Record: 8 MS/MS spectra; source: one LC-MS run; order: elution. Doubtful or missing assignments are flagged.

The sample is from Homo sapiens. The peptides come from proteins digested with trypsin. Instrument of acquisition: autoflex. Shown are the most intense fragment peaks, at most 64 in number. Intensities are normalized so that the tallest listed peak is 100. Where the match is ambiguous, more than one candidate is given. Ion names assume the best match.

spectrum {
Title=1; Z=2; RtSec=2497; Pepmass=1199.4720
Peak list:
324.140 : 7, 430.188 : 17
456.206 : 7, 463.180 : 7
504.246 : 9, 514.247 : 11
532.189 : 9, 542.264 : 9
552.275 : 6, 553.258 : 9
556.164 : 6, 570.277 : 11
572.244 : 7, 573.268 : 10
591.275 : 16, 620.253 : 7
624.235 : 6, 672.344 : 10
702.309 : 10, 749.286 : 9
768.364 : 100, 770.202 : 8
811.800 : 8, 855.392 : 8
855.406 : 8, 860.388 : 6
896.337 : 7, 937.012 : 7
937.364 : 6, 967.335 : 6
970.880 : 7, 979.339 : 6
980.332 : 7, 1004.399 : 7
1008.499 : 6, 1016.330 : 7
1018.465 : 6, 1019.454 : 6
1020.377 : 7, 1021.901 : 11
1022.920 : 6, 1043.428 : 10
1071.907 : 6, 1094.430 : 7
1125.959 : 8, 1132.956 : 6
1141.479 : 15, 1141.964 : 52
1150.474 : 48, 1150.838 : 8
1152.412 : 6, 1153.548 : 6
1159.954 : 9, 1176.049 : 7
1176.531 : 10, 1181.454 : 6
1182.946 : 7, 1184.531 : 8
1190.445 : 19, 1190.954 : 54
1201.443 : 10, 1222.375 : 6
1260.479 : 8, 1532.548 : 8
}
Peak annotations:
  542.264 y4
  768.364 y6 +PE
  855.406 y7 +S
  1018.465 y8 +Y
  1176.531 y10 +GT
  1020.377 y16(2+)
  1222.375 b9
  1021.901 y17-H3PO4(2+)
  1125.959 y18-H2O(2+)
  504.246 b4-H2O
  591.275 b5-H3PO4
  1181.454 b10-H3PO4
  1150.474 precursor-H3PO4(2+)
  1190.445 precursor-H2O(2+)
  1190.954 precursor-NH3(2+)
Call: EKTYS(+79.97)EC(+57.02)EDGTYSPEISWH
Certainty: 90%
Runners-up: EKT(+79.97)YSEC(+57.02)EDGTYSPEISWH (confidence 5%)
Positional isomers that this scan does not fully resolve.

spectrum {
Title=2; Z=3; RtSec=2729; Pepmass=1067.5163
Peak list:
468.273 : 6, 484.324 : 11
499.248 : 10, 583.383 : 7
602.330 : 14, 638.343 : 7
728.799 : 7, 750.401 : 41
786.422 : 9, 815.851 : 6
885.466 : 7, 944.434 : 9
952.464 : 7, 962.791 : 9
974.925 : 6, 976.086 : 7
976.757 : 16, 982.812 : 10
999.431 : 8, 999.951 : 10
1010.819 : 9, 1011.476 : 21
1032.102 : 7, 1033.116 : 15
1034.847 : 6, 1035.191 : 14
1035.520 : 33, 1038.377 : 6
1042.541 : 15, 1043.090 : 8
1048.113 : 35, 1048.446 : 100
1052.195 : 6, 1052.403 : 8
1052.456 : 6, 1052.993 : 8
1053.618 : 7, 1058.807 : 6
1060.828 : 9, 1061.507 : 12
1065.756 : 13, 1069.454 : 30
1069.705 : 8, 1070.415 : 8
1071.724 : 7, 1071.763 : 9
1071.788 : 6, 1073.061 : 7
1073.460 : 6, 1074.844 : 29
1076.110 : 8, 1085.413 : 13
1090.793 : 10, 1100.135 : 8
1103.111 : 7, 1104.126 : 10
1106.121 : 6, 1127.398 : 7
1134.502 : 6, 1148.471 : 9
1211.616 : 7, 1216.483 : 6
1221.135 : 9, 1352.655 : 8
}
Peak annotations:
  484.324 y4
  583.383 y5 +V
  602.330 y11(2+)
  750.401 y14(2+) +PQA
  885.466 y17(2+) +AQA
  1010.819 y30(3+)
  499.248 b6
  952.464 b11
  1034.847 precursor-H3PO4(3+)
  1061.507 precursor-H2O(3+)
  1035.191 precursor-H3PO4(3+) M+1
  1035.520 precursor-H3PO4(3+) M+2
Call: VASGPSPGEGISPQS(+79.97)AQAPQAPGDN(+0.98)HVVPVLR
Certainty: 60%
Runners-up: nothing close

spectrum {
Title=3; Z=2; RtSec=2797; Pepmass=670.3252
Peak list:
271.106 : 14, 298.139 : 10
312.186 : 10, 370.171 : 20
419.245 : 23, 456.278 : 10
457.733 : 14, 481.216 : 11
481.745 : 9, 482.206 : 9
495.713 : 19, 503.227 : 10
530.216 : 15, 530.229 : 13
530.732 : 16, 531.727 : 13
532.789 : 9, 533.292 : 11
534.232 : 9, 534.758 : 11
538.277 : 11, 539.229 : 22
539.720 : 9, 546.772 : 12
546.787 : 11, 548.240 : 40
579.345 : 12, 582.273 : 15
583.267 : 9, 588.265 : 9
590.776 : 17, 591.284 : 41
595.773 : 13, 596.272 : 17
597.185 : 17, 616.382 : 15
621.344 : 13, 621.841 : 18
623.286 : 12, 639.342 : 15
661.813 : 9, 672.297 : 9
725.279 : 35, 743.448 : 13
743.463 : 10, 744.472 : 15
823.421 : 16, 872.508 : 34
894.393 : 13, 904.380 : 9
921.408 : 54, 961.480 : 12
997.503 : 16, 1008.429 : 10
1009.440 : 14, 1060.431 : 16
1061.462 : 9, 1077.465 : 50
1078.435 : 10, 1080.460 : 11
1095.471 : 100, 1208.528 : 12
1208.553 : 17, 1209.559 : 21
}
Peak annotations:
  419.245 y4
  743.463 y7 +KPV
  872.508 y8 +E
  597.185 b5
  725.279 b6 +K
  921.408 b8 +PV
  1008.429 b9 +S
  1095.471 b10 +S
  548.240 b10(2+)
  1208.553 b11 +I
  271.106 b3-H3PO4
  370.171 b4-H3PO4
  823.421 b8-H3PO4
  904.380 b8-NH3
  495.713 b9-H2O(2+)
  997.503 b10-H3PO4
  1077.465 b10-H2O
  1078.435 b10-NH3
  539.229 b10-H2O(2+)
  539.720 b10-NH3(2+)
  595.773 b11-H2O(2+)
  596.272 b11-NH3(2+)
  621.344 precursor-H3PO4(2+)
  661.813 precursor-NH3(2+)
  621.841 precursor-H3PO4(2+) M+1
  1209.559 b11 M+1
Call: SNS(+79.97)VEKPVSSIL
Certainty: 70%
Runners-up: S(+79.97)NSVEKPVSSIL (confidence 30%)
Positional isomers that this scan does not fully resolve.

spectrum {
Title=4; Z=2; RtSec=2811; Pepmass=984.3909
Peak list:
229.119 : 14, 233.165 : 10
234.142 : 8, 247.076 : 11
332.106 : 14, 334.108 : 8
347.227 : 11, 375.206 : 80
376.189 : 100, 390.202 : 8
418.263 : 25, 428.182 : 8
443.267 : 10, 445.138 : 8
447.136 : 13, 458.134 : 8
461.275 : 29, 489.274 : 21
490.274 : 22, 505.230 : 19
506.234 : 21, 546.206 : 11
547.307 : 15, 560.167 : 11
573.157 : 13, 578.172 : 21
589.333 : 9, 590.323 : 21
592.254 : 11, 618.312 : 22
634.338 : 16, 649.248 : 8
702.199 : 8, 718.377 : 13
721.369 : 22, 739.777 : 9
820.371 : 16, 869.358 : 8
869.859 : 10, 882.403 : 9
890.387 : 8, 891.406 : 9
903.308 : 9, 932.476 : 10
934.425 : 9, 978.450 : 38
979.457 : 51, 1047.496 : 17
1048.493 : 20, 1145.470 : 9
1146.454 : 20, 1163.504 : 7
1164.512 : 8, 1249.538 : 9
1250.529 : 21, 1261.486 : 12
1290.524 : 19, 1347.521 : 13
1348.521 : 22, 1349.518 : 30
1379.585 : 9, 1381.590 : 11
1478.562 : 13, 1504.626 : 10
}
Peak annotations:
  375.206 y3 +PMK
  589.333 y5 +TI
  718.377 y6 +E
  932.476 y8 +DV
  1047.496 y9 +D
  1290.524 y10 +Y(+79.97)
  1504.626 y12 +DV
  247.076 b2 +MD
  334.108 b3 +S
  578.172 b5 +ED
  445.138 b4-H2O
  560.167 b5-H2O
  332.106 int(DSE)
  447.136 int(DSED)
  458.134 int(DVY(+79.97))
  573.157 int(DVY(+79.97)D)
  1048.493 y9 M+1
Call: MDSEDVY(+79.97)DDVETIPMK with an M+1 precursor
Certainty: 99%
Runners-up: nothing close

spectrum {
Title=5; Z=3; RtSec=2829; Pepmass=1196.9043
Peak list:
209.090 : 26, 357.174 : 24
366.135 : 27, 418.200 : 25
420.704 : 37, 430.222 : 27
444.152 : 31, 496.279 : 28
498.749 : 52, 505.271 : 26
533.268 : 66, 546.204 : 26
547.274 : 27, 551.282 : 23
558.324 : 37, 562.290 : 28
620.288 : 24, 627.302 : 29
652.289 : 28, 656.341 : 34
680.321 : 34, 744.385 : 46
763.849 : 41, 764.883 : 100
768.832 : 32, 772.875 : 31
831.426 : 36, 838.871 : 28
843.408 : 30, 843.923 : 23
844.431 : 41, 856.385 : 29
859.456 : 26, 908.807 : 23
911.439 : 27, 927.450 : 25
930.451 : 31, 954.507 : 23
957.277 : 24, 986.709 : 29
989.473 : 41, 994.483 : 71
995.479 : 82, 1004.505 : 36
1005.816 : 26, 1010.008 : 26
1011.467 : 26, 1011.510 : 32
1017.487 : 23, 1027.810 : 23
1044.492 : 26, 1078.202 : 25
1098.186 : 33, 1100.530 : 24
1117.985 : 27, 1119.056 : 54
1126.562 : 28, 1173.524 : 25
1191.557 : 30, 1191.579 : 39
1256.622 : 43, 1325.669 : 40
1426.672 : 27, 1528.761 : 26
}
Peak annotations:
  430.222 y4
  558.324 y5 +K
  744.385 y7 +AD
  831.426 y8 +S
  989.473 y10 +SA
  1528.761 y16
  764.883 y16(2+)
  843.923 y18(2+) +SA
  1119.056 y24(2+)
  843.408 b8
  930.451 b9 +S
  1173.524 y12-NH3
  1011.510 b10-H2O
  357.174 int(PSTA)
  551.282 int(PPPSTA)
  844.431 y18(2+) M+1
Call: IFPPETSASVAAT(+79.97)PPPSTASAPAAVNSSASADKPLSN
Certainty: 75%
Runners-up: IFPPETSAS(+79.97)VAATPPPSTASAPAAVNSSASADKPLSN (confidence 5%); IFPPETS(+79.97)ASVAATPPPSTASAPAAVNSSASADKPLSN (confidence 5%)
Positional isomers that this scan does not fully resolve.

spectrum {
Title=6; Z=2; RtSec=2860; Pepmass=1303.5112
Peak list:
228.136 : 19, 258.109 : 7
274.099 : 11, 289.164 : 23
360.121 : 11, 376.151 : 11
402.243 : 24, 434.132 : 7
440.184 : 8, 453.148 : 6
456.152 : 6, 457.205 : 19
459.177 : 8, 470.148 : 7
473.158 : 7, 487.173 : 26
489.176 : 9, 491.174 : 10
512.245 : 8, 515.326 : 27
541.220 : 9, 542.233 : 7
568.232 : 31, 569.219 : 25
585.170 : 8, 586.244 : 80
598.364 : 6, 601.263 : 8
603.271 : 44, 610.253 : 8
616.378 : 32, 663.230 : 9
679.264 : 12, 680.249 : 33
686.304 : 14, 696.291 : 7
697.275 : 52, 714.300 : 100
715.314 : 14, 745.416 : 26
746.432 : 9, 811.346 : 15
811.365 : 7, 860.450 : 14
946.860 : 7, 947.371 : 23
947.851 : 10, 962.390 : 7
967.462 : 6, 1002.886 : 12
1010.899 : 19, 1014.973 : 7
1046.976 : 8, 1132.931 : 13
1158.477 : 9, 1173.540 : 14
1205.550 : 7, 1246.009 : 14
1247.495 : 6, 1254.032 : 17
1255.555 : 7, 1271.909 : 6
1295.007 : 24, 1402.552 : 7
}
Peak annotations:
  289.164 y2 +NR
  402.243 y3 +L
  515.326 y4 +L
  616.378 y5 +T
  745.416 y6 +E
  860.450 y7 +D
  1402.552 y11
  946.860 y15(2+)
  1010.899 y16(2+) +Q
  228.136 b2 +NL
  457.205 b4 +DN
  586.244 b5 +E
  714.300 b6 +Q
  811.365 b7 +P
  598.364 y5-H2O
  1173.540 y10-H3PO4
  440.184 b4-NH3
  568.232 b5-H2O
  569.219 b5-NH3
  696.291 b6-H2O
  697.275 b6-NH3
  1295.007 precursor-NH3(2+)
  258.109 int(EQ)
  376.151 int(PDY)
  491.174 int(PDYD)
Call: NLDNEQPDYDMDS(+79.97)EDETLLNR
Certainty: 99%
Runners-up: nothing close

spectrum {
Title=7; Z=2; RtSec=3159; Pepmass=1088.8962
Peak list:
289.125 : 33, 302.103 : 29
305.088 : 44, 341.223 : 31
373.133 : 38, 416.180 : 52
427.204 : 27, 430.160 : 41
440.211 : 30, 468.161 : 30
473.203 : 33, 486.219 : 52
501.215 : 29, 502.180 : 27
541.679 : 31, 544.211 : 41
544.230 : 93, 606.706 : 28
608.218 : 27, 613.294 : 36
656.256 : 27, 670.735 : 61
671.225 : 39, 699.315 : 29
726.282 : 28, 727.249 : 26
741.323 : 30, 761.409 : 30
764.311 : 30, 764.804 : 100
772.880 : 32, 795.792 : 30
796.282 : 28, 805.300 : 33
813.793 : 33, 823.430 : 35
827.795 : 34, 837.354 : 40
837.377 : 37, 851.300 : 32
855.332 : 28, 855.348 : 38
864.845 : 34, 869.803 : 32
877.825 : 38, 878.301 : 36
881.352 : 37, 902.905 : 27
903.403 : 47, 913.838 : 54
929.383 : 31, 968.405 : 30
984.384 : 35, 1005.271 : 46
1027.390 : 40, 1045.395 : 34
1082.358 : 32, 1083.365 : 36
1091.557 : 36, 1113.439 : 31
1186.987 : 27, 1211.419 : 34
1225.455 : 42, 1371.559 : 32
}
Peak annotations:
  837.354 y8
  1082.358 b10
  1211.419 b11 +E
  855.348 b9-H3PO4
  984.384 b10-H3PO4
  1113.439 b11-H3PO4
  1083.365 b10 M+1
Call: ALGGEDS(+79.97)ENEEELGDEAMMA
Certainty: 60%
Runners-up: nothing close

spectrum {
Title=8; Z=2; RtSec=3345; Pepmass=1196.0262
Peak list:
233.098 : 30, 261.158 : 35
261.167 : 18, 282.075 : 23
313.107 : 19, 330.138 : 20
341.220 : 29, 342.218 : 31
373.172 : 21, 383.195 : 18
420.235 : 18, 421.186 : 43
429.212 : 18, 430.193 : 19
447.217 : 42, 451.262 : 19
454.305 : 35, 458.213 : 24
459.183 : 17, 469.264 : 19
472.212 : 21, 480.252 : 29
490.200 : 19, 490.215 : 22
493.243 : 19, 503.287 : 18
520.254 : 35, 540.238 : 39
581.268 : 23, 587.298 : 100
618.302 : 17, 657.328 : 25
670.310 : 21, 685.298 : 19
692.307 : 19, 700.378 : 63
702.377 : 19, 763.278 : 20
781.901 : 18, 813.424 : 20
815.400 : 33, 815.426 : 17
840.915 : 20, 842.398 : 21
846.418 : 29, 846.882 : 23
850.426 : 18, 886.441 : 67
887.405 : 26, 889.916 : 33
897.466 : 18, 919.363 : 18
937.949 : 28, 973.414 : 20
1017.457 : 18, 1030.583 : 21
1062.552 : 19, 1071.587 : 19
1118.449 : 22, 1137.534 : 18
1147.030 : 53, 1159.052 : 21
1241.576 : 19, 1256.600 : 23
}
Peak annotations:
  587.298 y5
  700.378 y6 +L
  815.400 y7 +D
  261.158 b2 +FI
  421.186 b3 +C(+57.02)
  520.254 b4 +V
Call: FIC(+57.02)VTPTTC(+57.02)SNT(+79.97)IDLPMSPR with an M+1 precursor
Certainty: 25%
Runners-up: FIC(+57.02)VTPTTC(+57.02)S(+79.97)NTIDLPMSPR with an M+1 precursor (confidence 25%); FIC(+57.02)VTPTT(+79.97)C(+57.02)SNTIDLPMSPR with an M+1 precursor (confidence 5%)
Positional isomers that this scan does not fully resolve.